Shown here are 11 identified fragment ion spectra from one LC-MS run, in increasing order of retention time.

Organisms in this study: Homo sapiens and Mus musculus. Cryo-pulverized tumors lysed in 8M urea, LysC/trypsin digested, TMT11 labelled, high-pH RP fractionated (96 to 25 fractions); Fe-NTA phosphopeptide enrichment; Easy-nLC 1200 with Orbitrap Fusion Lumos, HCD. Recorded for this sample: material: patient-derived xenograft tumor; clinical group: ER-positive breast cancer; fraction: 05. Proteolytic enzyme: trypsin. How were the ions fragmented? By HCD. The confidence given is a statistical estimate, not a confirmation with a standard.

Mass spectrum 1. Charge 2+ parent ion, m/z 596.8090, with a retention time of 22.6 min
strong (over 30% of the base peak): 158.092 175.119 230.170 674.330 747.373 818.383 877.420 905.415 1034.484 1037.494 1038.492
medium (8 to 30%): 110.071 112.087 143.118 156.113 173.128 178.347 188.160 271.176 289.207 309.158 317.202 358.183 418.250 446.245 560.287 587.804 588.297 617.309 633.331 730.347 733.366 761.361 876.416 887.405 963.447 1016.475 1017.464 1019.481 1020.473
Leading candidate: [+229.1629]-SENGGSGSLR, secure
Modified residues: a TMT 6/10/11-plex tag on the N-terminus
Explained intensity: 65%
Bond coverage: 9 of 9
Species: Homo sapiens
Fragment matches: 175.119 y1 | 633.331 y7 | 747.373 y8 | 876.416 y9 | 317.202 b1 | 446.245 b2 | 560.287 b3 | 617.309 b4 | 674.330 b5 | 761.361 b6 | 818.383 b7 | 905.415 b8 | 158.092 y1-NH3 | 271.176 y2-NH3 | 730.347 y8-NH3 | 887.405 b8-H2O | 289.207 a1 | 418.250 a2 | 733.366 a6 | 877.420 a8 | 587.804 prec-H2O²⁺ | 588.297 prec-NH3²⁺ | 112.087 Imm-R-NH3 | 230.170 cleaved tag

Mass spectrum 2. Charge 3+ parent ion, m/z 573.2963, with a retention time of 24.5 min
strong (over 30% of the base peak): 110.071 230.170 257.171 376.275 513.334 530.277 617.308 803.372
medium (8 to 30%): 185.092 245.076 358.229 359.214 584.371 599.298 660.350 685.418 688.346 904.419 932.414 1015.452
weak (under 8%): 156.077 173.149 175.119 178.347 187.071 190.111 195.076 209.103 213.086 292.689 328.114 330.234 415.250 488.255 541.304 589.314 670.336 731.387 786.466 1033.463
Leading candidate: [+229.1629]-QGDSADETTAHK[+229.1629], secure
Modified residues: a TMT 6/10/11-plex tag on the N-terminus and a TMT 6/10/11-plex tag on K12
Explained intensity: 90%
Bond coverage: 11 of 11
Species: Homo sapiens
Fragment matches: 376.275 y1 | 513.334 y2 | 257.171 y2²⁺ | 584.371 y3 | 292.689 y3²⁺ | 685.418 y4 | 786.466 y5 | 358.229 b1 | 415.250 b2 | 530.277 b3 | 617.308 b4 | 688.346 b5 | 803.372 b6 | 932.414 b7 | 1033.463 b8 | 599.298 b4-H2O | 670.336 b5-H2O | 1015.452 b8-H2O | 330.234 a1 | 589.314 a4 | 660.350 a5 | 904.419 a7 | 187.071 int. AD | 209.103 int. AH | 245.076 int. DE | 110.071 Imm-H | 230.170 cleaved tag

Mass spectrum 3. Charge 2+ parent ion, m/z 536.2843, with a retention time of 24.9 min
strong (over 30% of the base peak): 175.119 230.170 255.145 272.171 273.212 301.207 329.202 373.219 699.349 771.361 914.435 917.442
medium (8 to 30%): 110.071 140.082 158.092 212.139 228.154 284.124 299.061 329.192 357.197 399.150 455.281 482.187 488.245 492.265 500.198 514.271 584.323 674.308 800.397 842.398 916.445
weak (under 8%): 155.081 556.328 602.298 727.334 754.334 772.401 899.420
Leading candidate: [+229.1629]-APGEDTPR, secure
Modified residues: a TMT 6/10/11-plex tag on the N-terminus
Explained intensity: 69%
Bond coverage: 7 of 7
Species: Homo sapiens
Fragment matches: 175.119 y1 | 272.171 y2 | 373.219 y3 | 488.245 y4 | 674.308 y6 | 771.361 y7 | 301.207 b1 | 455.281 b3 | 584.323 b4 | 699.349 b5 | 800.397 b6 | 158.092 y1-NH3 | 255.145 y2-NH3 | 754.334 y7-NH3 | 273.212 a1 | 556.328 a4 | 772.401 a6 | 155.081 int. PG | 284.124 int. PGE | 399.150 int. PGED | 500.198 int. PGEDT | 230.170 cleaved tag

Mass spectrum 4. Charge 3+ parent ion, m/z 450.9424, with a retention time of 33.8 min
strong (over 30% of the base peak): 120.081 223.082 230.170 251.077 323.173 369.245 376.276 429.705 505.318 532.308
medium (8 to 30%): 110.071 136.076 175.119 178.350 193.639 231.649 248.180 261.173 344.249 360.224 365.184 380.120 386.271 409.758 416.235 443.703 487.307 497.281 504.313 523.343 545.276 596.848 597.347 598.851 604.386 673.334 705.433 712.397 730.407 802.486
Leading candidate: [+229.1629]-RYPTVEK[+229.1629], secure
Modified residues: a TMT 6/10/11-plex tag on the N-terminus and a TMT 6/10/11-plex tag on K7
Explained intensity: 42%
Bond coverage: 6 of 6
Fragment matches: 376.276 y1 | 505.318 y2 | 604.386 y3 | 705.433 y4 | 802.486 y5 | 386.271 b1 | 193.639 b1²⁺ | 487.307 y2-H2O | 532.308 b2-NH3 | 730.407 b4-NH3 | 136.076 Imm-Y | 230.170 cleaved tag

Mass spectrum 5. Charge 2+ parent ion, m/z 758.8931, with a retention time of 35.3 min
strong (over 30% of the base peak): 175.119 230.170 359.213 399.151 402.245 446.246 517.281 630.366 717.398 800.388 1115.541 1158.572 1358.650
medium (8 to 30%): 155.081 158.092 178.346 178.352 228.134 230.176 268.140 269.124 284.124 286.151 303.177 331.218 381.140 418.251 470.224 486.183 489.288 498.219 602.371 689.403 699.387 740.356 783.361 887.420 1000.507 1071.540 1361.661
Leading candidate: [+229.1629]-ESALSPGEDVQR, secure
Modified residues: a TMT 6/10/11-plex tag on the N-terminus
Explained intensity: 86%
Bond coverage: 9 of 11
Species: Mus musculus
Fragment matches: 175.119 y1 | 303.177 y2 | 402.245 y3 | 800.388 y7 | 887.420 y8 | 1071.540 y10 | 1158.572 y11 | 359.213 b1 | 446.246 b2 | 517.281 b3 | 630.366 b4 | 717.398 b5 | 1000.507 b8 | 1115.541 b9 | 158.092 y1-NH3 | 286.151 y2-NH3 | 783.361 y7-NH3 | 699.387 b5-H2O | 331.218 a1 | 418.251 a2 | 489.288 a3 | 602.371 a4 | 689.403 a5 | 155.081 int. PG | 228.134 int. VQ | 284.124 int. PGE | 399.151 int. PGED | 498.219 int. PGEDV | 230.170 cleaved tag

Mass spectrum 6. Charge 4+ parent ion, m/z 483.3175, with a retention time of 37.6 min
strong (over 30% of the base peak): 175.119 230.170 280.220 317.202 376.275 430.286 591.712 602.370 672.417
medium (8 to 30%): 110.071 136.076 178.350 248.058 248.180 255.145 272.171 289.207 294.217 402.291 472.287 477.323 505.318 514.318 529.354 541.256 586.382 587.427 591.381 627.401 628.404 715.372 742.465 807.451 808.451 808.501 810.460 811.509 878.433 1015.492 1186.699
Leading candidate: [+229.1629]-K[+229.1629]PSSLK[+229.1629]PEK[+229.1629], secure
Modified residues: a TMT 6/10/11-plex tag on the N-terminus, a TMT 6/10/11-plex tag on K1, a TMT 6/10/11-plex tag on K6 and a TMT 6/10/11-plex tag on K9
Explained intensity: 28%
Bond coverage: 4 of 8
Species: Homo sapiens
Fragment matches: 376.275 y1 | 505.318 y2 | 602.370 y3 | 672.417 y8²⁺ | 587.427 b1 | 294.217 b1²⁺ | 230.170 cleaved tag

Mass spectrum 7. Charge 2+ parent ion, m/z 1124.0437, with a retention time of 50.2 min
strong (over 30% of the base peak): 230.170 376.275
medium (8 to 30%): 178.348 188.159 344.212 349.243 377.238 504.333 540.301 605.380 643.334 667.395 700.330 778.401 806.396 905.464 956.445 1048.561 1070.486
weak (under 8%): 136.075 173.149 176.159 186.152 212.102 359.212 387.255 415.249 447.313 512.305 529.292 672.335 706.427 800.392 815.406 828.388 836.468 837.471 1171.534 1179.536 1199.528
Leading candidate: [+229.1629]-NANGGYVC[+57.0215]NAC[+57.0215]GLYQK[+229.1629], probable
Modified residues: a TMT 6/10/11-plex tag on the N-terminus, carbamidomethylation on C8, carbamidomethylation on C11 and a TMT 6/10/11-plex tag on K16
Explained intensity: 53%
Bond coverage: 10 of 15
Fragment matches: 376.275 y1 | 504.333 y2 | 667.395 y3 | 344.212 b1 | 415.249 b2 | 529.292 b3 | 643.334 b5 | 806.396 b6 | 905.464 b7 | 1179.536 b9 | 387.255 a2 | 778.401 a6 | 136.075 Imm-Y | 230.170 cleaved tag
Another precursor seems to contribute: [+229.1629]-FYC[+57.0215]QQNEPNMTTQK[+229.1629] (2+, m/z 1124.05): 540.301 b2 | 605.380 y3 | 700.330 b3 | 706.427 y4 | 828.388 b4 | 837.471 y5 | 956.445 b5 | 1048.561 y7 | 1070.486 b6 | 1199.528 b7

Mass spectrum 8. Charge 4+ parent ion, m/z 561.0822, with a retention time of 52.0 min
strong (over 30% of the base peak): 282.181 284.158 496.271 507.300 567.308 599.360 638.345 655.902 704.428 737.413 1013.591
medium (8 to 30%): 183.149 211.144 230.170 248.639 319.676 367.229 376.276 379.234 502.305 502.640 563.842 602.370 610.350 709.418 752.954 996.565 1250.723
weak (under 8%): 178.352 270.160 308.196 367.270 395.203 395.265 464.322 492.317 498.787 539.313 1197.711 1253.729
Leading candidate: [+229.1629]-HEAAVPPLAIPSARPEK[+229.1629], secure
Modified residues: a TMT 6/10/11-plex tag on the N-terminus and a TMT 6/10/11-plex tag on K17
Explained intensity: 95%
Bond coverage: 12 of 16
Species: Homo sapiens
Fragment matches: 376.276 y1 | 602.370 y3 | 1013.591 y7 | 507.300 y7²⁺ | 563.842 y8²⁺ | 1197.711 y9 | 599.360 y9²⁺ | 655.902 y10²⁺ | 704.428 y11²⁺ | 752.954 y12²⁺ | 502.305 y12³⁺ | 367.229 b1 | 496.271 b2 | 248.639 b2²⁺ | 567.308 b3 | 284.158 b3²⁺ | 638.345 b4 | 319.676 b4²⁺ | 737.413 b5 | 996.565 y7-NH3 | 498.787 y7-NH3²⁺ | 539.313 a3 | 610.350 a4 | 709.418 a5 | 183.149 int. PL-CO | 211.144 int. PL | 282.181 int. PLA | 308.196 int. PPL | 379.234 int. PPLA | 395.265 int. PLAI | 492.317 int. PPLAI | 230.170 cleaved tag | 502.640 y12³⁺ isotope

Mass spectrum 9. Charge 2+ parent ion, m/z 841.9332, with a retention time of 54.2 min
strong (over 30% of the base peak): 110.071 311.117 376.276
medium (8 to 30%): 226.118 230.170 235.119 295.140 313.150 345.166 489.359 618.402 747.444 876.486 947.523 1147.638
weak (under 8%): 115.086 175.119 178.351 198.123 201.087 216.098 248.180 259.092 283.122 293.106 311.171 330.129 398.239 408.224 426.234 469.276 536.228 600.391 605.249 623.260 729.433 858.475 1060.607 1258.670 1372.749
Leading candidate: [+42.0106]-MHPQSLAEEEIK[+229.1629], secure
Modified residues: acetylation on the N-terminus and a TMT 6/10/11-plex tag on K12
Explained intensity: 92%
Bond coverage: 9 of 11
Fragment matches: 376.276 y1 | 489.359 y2 | 618.402 y3 | 747.444 y4 | 876.486 y5 | 947.523 y6 | 1060.607 y7 | 1147.638 y8 | 1372.749 y10 | 311.117 b2 | 536.228 b4 | 623.260 b5 | 600.391 y3-H2O | 729.433 y4-H2O | 858.475 y5-H2O | 1258.670 y9-NH3 | 293.106 b2-H2O | 605.249 b5-H2O | 283.122 a2 | 198.123 int. PQ-CO | 201.087 int. AE | 216.098 int. QS | 226.118 int. PQ | 235.119 int. HP | 259.092 int. EE | 295.140 int. PQS-H2O | 313.150 int. PQS | 330.129 int. AEE | 426.234 int. PQSL | 110.071 Imm-H | 230.170 cleaved tag

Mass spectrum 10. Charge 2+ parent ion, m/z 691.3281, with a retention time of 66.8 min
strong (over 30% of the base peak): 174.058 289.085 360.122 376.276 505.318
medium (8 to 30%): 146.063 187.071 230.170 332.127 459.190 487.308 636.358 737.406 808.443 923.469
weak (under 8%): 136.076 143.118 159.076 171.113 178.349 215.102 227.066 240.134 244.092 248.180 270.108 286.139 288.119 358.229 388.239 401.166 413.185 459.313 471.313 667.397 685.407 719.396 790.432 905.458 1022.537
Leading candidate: [+42.0106]-MDAVDATMEK[+229.1629], secure
Modified residues: acetylation on the N-terminus and a TMT 6/10/11-plex tag on K10
Explained intensity: 90%
Bond coverage: 9 of 9
Species: Homo sapiens
Fragment matches: 376.276 y1 | 505.318 y2 | 636.358 y3 | 737.406 y4 | 808.443 y5 | 923.469 y6 | 1022.537 y7 | 174.058 b1 | 289.085 b2 | 360.122 b3 | 459.190 b4 | 487.308 y2-H2O | 719.396 y4-H2O | 790.432 y5-H2O | 905.458 y6-H2O | 146.063 a1 | 332.127 a3 | 143.118 int. AV-CO | 159.076 int. DA-CO | 171.113 int. AV | 187.071 int. DA | 215.102 int. VD | 270.108 int. DAT-H2O | 286.139 int. DAV | 288.119 int. DAT | 401.166 int. DAVD | 230.170 cleaved tag

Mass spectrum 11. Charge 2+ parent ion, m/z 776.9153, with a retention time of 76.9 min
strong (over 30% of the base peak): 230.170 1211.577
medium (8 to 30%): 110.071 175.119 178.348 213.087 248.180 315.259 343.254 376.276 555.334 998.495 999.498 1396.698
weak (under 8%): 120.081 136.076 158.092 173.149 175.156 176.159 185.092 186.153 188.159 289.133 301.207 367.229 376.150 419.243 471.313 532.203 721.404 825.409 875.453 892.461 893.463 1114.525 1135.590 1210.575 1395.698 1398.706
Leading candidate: [+229.1629]-LPDYSSIEIMR, secure
Modified residues: a TMT 6/10/11-plex tag on the N-terminus
Explained intensity: 53%
Bond coverage: 5 of 10
Species: Homo sapiens
Fragment matches: 175.119 y1 | 419.243 y3 | 998.495 y8 | 1210.575 y10 | 343.254 b1 | 555.334 b3 | 892.461 b6 | 158.092 y1-NH3 | 289.133 y2-NH3 | 315.259 a1 | 376.150 int. PDY | 136.076 Imm-Y | 230.170 cleaved tag